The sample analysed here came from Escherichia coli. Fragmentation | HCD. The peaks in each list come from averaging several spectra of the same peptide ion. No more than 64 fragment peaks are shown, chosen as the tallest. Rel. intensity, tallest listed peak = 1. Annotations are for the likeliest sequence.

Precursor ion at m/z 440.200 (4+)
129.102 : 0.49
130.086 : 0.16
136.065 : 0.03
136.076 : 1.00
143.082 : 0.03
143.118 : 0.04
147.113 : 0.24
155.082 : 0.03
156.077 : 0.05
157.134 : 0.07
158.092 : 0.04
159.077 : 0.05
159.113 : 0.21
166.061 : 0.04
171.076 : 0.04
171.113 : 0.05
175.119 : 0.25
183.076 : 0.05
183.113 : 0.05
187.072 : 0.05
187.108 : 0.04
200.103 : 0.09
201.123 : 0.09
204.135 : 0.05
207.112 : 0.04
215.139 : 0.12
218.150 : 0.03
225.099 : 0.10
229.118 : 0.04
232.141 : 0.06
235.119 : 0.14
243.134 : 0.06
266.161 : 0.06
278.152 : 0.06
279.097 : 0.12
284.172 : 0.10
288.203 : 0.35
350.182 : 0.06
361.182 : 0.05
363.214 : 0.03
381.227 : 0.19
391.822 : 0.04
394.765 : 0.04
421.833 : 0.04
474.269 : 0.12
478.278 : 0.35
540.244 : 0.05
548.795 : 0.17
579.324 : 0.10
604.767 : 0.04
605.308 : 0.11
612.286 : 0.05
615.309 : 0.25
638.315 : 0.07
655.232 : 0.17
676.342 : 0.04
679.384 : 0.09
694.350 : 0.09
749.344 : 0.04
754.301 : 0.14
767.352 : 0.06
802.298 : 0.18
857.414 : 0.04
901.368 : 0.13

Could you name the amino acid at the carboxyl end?
Residue: lysine (K).

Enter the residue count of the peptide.
15 residues.

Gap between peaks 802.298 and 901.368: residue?
The spacing of 99.070 matches valine (V), whose residue mass is 99.068.

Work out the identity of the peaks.
y1 147.113
y2 284.172
y3 381.227
y4 478.278
y5 579.324
y6 694.350
y7 857.414
b7 802.298
b8 901.368
y1-18 129.102
y1-17 130.086
y2-18 266.161
y3-18 363.214
y6-18 676.342
a2 207.112
Imm-Y 136.076

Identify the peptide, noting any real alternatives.
#1 FSDHGEEVYDTPPHK | 99%

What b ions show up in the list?
b7 and b8.

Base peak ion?
The peak at m/z 136.076 comes from Imm-Y, that is, the immonium ion of tyrosine.

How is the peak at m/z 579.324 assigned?
What appears at m/z 579.324 is y5, namely the last 5 residues (TPPHK), charge 1+.